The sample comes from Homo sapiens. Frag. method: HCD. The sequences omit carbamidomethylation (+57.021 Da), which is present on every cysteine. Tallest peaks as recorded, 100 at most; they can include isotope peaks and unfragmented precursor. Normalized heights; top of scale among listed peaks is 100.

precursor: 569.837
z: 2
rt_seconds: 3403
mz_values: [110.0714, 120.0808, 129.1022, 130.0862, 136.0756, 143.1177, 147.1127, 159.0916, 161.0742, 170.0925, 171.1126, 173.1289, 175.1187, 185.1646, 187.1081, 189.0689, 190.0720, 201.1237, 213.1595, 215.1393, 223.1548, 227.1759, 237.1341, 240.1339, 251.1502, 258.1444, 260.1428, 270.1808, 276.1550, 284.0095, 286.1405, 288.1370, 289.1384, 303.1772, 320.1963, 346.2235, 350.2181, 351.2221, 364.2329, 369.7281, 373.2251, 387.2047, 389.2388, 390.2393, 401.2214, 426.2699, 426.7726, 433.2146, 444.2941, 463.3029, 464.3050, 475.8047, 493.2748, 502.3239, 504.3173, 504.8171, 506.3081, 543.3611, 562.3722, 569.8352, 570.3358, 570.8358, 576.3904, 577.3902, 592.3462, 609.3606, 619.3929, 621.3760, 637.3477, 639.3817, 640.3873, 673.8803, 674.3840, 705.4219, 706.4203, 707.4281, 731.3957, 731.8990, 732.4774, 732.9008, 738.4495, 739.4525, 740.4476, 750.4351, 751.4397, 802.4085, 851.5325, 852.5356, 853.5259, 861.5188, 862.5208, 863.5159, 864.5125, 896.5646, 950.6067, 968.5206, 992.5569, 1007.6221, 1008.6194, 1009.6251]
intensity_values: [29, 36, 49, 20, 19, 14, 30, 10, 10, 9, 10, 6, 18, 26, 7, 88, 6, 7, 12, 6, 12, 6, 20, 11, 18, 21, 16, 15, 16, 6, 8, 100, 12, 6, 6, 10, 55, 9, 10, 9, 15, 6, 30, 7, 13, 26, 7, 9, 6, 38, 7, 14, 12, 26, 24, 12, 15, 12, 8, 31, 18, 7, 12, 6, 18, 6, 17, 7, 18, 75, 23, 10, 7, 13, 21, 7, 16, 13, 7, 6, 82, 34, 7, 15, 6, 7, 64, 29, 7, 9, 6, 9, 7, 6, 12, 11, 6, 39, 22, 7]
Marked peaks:
  147.1127 y1+ +K
  276.1550 y2+ +E
  389.2388 y3+ +I
  502.3239 y4+ +I
  639.3817 y5+ +H
  320.1963 y5++
  738.4495 y6+ +V
  369.7281 y6++
  851.5325 y7+ +I
  426.2699 y7++
  950.6067 y8+ +V
  475.8047 y8++
  1007.6221 y9+ +G
  504.3173 y9++
  189.0689 b2+ +MG
  288.1370 b3+ +V
  401.2214 b4+ +I
  637.3477 b6+ +VH
  750.4351 b7+ +I
  863.5159 b8+ +I
  992.5569 b9+ +E
  129.1022 y1-H2O+
  130.0862 y1-NH3+
  258.1444 y2-H2O+
  621.3760 y5-H2O+
  161.0742 a2+
  260.1428 a3+
  373.2251 a4+
  569.8352 p++
  185.1646 VI-CO internal
  213.1595 VI internal
  223.1548 HI-CO internal
  227.1759 II internal
  237.1341 VH internal
  251.1502 HI internal
  270.1808 GVI internal
  350.2181 IVH internal
  364.2329 HII internal
  463.3029 IVHI internal
  493.2748 HIIE internal
  110.0714 imm H
  190.0720 b2+ 13C
  289.1384 b3+ 13C
  351.2221 IVH internal 13C
  390.2393 y3+ 13C
  426.7726 y7++ 13C
  464.3050 IVHI internal 13C
  504.8171 y9++ 13C
  570.3358 p++ 13C
  570.8358 p++ 13C2
  640.3873 y5+ 13C
  739.4525 y6+ 13C
  751.4397 b7+ 13C
  852.5356 y7+ 13C
  864.5125 b8+ 13C
  1008.6194 y9+ 13C
  1009.6251 y9+ 13C2
Sequences that fit:
#1 MGVIVHIIEK [secure, 99%]
PTMs: none
Intensity explained: 75%
Bonds covered: 9 of 9
Species: Homo sapiens
Precursor neutral mass: 1137.659 Da